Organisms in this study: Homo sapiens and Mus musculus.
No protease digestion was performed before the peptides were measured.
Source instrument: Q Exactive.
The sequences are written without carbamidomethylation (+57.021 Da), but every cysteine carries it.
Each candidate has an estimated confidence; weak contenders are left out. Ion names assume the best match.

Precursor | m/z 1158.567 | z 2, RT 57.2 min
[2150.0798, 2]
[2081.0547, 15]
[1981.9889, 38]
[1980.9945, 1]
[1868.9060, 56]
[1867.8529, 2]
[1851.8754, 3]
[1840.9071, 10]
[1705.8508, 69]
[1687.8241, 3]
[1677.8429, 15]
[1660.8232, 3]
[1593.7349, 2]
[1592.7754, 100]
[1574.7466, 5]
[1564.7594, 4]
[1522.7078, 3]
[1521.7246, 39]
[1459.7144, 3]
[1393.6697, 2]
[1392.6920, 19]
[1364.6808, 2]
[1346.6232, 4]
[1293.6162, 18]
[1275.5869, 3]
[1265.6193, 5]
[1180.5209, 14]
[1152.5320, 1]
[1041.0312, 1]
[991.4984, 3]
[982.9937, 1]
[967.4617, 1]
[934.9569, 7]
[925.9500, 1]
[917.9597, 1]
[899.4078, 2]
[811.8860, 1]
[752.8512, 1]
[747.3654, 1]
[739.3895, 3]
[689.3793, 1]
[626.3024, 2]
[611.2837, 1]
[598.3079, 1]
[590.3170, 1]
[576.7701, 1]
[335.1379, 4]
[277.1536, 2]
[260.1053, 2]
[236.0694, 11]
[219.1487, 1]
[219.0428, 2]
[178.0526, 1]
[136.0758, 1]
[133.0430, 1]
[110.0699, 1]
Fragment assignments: 236.0694 (y2 +CG) | 335.1379 (y3 +V) | 611.2837 (y5 +YL) | 626.3024 (b5) | 739.3895 (b6 +L) | 1180.5209 (b10) | 1293.6162 (b11 +L) | 1392.6920 (b12 +V) | 1521.7246 (b13 +E) | 1705.8508 (b15 +AL) | 1868.9060 (b16 +Y) | 934.9569 (b16²⁺) | 1981.9889 (b17 +L) | 991.4984 (b17²⁺) | 2081.0547 (b18 +V) | 1041.0312 (b18²⁺) | 752.8512 (b13-NH3²⁺) | 1574.7466 (b14-H2O) | 1687.8241 (b15-H2O) | 1851.8754 (b16-NH3) | 925.9500 (b16-H2O²⁺) | 982.9937 (b17-NH3²⁺) | 219.1487 (a2) | 598.3079 (a5) | 1152.5320 (a10) | 1265.6193 (a11) | 1364.6808 (a12) | 1677.8429 (a15) | 1840.9071 (a16) | 260.1053 (internal VC) | 277.1536 (internal LY) | 110.0699 (Imm-H) | 133.0430 (Imm-C(cam)) | 136.0758 (Imm-Y)
Proposed peptide: FVNQHLCGSHLVEALYLVCG (confidence 99%)
Molecular formula: C103H158N28O29S2; Calculated monoisotopic mass: 2315.1191 Da; Backbone bonds with an ion: 10 of 19; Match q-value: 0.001